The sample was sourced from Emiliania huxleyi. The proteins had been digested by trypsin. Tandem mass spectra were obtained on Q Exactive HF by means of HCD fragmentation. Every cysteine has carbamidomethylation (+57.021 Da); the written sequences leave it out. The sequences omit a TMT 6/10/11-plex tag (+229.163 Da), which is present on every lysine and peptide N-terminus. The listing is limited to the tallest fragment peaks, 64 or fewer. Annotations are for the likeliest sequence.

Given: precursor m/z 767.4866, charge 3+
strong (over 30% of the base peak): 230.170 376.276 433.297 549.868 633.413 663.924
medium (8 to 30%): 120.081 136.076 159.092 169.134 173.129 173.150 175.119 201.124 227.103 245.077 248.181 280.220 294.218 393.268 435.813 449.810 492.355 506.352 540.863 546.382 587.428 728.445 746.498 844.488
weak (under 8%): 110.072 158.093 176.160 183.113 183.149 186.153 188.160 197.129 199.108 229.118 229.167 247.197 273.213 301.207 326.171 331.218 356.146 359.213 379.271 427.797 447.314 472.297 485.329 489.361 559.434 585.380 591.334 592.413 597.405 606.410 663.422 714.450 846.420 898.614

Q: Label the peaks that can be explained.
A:
internal LS-CO	173.129
internal LS-H2O	183.113
internal PT	199.108
internal LS	201.124
internal LD	229.118
cleaved tag	230.170
internal DE	245.077
b1^2	294.218
y1	376.276
b3^2	393.268
y2	433.297
b4^2	449.810
b5^2	506.352
b6-H2O^2	540.863
y3	546.382
b6^2	549.868
a1	559.434
b1	587.428
b7-H2O^2	597.405
b7^2	606.410
y4	633.413
b8^2	663.924
b9^2	728.445
y5	746.498
b4	898.614

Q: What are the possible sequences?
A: KPTLLSLDEVISIGK
Posterior probability: 99%